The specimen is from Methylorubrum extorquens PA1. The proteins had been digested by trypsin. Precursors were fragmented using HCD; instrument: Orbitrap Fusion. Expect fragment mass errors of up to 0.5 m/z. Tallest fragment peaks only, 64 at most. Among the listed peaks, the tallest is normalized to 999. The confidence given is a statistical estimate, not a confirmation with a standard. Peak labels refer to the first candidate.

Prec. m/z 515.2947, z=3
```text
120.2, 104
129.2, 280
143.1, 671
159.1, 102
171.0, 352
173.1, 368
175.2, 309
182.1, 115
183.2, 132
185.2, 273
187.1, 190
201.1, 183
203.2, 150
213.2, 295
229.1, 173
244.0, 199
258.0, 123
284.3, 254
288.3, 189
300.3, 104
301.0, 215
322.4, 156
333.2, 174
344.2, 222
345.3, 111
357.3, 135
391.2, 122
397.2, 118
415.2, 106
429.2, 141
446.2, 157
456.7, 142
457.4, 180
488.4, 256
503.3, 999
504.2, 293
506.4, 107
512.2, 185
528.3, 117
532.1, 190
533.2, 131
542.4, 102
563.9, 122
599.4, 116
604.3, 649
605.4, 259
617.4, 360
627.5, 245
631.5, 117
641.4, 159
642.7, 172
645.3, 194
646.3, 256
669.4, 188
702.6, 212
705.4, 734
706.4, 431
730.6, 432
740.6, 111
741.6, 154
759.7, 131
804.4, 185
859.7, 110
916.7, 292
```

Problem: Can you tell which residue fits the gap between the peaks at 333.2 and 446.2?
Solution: Taking the difference yields 113.0, in agreement with leucine or isoleucine (L/I), residue mass 113.1.

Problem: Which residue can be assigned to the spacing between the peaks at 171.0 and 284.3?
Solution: Gap 113.3: leucine or isoleucine (L/I), residue mass 113.1.

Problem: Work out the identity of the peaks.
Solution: 143.1 = a2 | 171.0 = b2 | 175.2 = y1 | 229.1 = y2-NH3 | 284.3 = b3 | 333.2 = y3 | 446.2 = y4 | 503.3 = y5 | 504.2 = y5 13C | 599.4 = a6 | 604.3 = y6 | 605.4 = y6 13C | 705.4 = y7 | 706.4 = y7 13C | 804.4 = y8

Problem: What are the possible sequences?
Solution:
* AVIVEDIVTTGLSAR (99%)

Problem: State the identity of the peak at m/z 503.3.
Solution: Peak at m/z 503.3, assigned y5: the last 5 residues (GLSAR), charge 1+.